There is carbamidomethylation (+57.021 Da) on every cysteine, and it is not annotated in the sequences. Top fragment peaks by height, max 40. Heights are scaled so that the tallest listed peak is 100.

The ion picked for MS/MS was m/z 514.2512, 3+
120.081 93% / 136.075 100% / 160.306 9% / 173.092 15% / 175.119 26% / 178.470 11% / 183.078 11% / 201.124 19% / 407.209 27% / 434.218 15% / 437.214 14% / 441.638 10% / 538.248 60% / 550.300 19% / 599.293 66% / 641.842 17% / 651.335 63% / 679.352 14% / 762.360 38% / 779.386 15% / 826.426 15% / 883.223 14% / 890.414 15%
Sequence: AHGSVFYQIMTMR
Est. probability: 99%
PTMs: none; Elemental formula: C68H105N19O18S2; Monoisotopic mass: 1539.7326 Da; Precursor error: -0.6 ppm; Intensity explained: 76%; Bonds covered: 6 of 12; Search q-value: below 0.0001; Neutral mass: 1539.732 Da
Fragment ions: Imm-Y 136.075, Imm-F 120.081, b6 599.293, y5 651.335, y4 538.248, b7 762.360, y3 407.209, y1 175.119, y6 779.386, b8 890.414, b5-H2O 434.218

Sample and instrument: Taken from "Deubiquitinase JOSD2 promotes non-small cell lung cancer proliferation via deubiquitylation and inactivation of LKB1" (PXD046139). Sample organism: Homo sapiens. Conditions of this sample: material: cell lysate affinity pull-down. For digestion, trypsin was used. Spectra were acquired by HCD fragmentation; the instrument was Q Exactive Plus.